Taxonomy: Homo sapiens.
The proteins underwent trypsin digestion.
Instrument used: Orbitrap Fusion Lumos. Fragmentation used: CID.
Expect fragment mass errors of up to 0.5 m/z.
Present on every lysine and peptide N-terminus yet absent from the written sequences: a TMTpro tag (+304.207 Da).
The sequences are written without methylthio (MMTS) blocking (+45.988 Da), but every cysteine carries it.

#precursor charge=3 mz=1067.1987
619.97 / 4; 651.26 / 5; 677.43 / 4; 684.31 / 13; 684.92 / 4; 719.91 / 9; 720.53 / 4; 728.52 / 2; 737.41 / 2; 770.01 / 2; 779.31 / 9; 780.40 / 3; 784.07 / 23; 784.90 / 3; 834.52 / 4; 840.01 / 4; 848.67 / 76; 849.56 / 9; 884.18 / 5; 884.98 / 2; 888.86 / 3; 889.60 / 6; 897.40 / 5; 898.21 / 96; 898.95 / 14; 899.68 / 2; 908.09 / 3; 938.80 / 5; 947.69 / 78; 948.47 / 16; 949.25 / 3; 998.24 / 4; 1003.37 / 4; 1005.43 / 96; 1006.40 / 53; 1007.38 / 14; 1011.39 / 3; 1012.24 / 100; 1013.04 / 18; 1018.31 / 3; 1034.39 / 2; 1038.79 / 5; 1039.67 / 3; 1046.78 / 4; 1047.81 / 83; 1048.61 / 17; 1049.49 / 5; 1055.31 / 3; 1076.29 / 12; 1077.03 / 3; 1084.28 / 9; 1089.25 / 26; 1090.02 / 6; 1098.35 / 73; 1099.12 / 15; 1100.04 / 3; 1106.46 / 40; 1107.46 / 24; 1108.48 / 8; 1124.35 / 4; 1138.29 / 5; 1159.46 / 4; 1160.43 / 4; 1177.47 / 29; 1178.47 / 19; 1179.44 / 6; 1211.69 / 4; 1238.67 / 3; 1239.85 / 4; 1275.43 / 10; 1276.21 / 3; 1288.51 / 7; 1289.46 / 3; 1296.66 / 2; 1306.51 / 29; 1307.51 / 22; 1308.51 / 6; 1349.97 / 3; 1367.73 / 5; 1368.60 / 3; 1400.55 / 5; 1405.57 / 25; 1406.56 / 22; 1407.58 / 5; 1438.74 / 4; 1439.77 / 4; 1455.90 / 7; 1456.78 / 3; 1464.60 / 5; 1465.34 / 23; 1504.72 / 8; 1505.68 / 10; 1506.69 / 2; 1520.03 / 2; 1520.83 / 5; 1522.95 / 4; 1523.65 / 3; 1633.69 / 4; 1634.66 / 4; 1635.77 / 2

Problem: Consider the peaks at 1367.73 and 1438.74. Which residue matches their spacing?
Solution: The step is 71.01; alanine (A) has residue mass 71.04 and matches it.

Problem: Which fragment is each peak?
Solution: 651.26 is y5+ | 779.31 is y7+ +GA | 1005.43 is y9+ +PE | 1106.46 is y10+ +T | 1177.47 is y11+ +A | 1306.51 is y12+ +E | 1405.57 is y13+ +V | 1633.69 is y15+ +EV | 737.41 is b1+ +K | 1238.67 is b6+ | 1367.73 is b7+ +E | 684.31 is b7++ | 1438.74 is b8+ +A | 719.91 is b8++ | 784.07 is b9++ +Q | 848.67 is b10++ +E | 898.21 is b11++ +V | 947.69 is b12++ +V | 1012.24 is b13++ +E | 1047.81 is b14++ +A | 1098.35 is b15++ +T | 1275.43 is b19++ | 1159.46 is y11-H2O+ | 1089.25 is b15-H2O++ | 780.40 is y7+ 13C | 1006.40 is y9+ 13C | 1107.46 is y10+ 13C | 1178.47 is y11+ 13C | 1307.51 is y12+ 13C | 1368.60 is b7+ 13C | 1406.56 is y13+ 13C | 1439.77 is b8+ 13C | 1634.66 is y15+ 13C

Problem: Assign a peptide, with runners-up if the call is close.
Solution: KAEEATEAQEVVEATPEGACTEPR - 0.99

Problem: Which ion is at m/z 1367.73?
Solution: The ion at m/z 1367.73 is b7+, corresponding to the first 7 residues (KAEEATE), charge 1+.